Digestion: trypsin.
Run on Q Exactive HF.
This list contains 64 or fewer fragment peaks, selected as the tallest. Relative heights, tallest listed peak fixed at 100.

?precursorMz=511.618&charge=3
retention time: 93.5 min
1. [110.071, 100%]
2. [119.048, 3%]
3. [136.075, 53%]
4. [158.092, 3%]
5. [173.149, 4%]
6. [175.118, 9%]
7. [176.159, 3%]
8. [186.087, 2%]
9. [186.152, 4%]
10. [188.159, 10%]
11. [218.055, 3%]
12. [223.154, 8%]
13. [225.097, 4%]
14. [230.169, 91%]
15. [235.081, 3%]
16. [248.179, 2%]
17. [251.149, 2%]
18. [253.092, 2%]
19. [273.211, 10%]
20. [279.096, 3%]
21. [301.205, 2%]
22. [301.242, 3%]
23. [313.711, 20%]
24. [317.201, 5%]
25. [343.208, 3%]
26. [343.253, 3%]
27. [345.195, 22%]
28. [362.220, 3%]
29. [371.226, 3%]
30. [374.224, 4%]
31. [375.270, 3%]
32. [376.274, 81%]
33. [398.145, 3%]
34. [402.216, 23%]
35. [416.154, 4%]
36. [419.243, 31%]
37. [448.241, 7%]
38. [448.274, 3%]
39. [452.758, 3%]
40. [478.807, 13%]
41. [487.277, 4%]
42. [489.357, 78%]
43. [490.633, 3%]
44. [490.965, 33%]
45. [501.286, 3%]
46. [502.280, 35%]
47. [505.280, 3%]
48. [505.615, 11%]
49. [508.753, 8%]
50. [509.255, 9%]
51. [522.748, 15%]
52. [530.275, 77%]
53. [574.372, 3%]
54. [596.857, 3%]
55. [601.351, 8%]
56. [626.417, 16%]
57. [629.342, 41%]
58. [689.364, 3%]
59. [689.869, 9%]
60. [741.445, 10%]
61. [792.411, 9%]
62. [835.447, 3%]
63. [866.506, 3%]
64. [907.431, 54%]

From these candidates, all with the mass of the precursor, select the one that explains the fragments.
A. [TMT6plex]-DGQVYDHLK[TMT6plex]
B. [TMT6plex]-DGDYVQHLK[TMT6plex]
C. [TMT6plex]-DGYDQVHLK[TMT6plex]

Final answer: A, [TMT6plex]-DGQVYDHLK[TMT6plex].

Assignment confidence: 99%
Matched peaks: 110.071 imm(H), 136.075 imm(Y), 158.092 internal GQ-CO, 186.087 internal GQ, 223.154 internal HL-CO, 225.097 internal DH-CO, 230.169 intact tag, 251.149 internal HL, 253.092 internal DH, 279.096 internal YD, 313.711 y3(2+), 317.201 a1, 345.195 b1, 362.220 y4-H2O(2+), 371.226 y4(2+), 374.224 a2, 376.274 y1, 402.216 b2, 416.154 internal YDH, 452.758 y5(2+), 489.357 y2, 502.280 a3, 505.615 p-H2O(3+), 522.748 b7(2+), 530.275 b3, 601.351 a4, 626.417 y3, 629.342 b4, 741.445 y4, 792.411 b5, 907.431 b6